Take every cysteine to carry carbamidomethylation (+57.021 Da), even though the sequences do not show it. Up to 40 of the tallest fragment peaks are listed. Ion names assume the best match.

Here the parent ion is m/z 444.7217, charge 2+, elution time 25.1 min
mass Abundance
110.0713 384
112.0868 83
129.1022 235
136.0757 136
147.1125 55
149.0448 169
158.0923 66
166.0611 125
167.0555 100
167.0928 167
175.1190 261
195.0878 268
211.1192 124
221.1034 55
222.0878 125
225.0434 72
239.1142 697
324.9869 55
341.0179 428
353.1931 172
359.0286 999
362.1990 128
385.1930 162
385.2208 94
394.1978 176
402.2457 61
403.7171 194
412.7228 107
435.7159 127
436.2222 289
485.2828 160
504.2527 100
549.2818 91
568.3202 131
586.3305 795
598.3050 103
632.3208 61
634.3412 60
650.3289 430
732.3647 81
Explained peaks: {"y1 +R": 175.1190, "y3 +VQ": 402.2457, "y4 +M(ox)": 549.2818, "y5 +T": 650.3289, "y6++ +H": 394.1978, "b2 +TH": 239.1142, "y1-NH3": 158.0923, "y3-NH3": 385.2208, "y4-CH4SO": 485.2828, "y5-CH4SO": 586.3305, "y5-H2O": 632.3208, "y6-CH4SO++": 362.1990, "y6-H2O++": 385.1930, "b2-H2O": 221.1034, "a2": 211.1192, "prec-CH4SO++": 412.7228, "prec-H2O++": 435.7159, "imm. H": 110.0713, "imm. R-NH3": 112.0868}
Best candidate: THTM(ox)VQR
Confidence: secure
PTMs: oxidation on M4
Chemical formula: C35H61N13O12S
Monoisotopic mass: 887.4283 Da
Precursor mass error: +0.6 ppm
Bond coverage: 5 of 6
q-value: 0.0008
Measured neutral mass: 887.429 Da
Order not shown by the fragments: V5-Q6

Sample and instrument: Proteolysis: trypsin. The measurements used Orbitrap Exploris 480 as the mass spectrometer and HCD for fragmentation.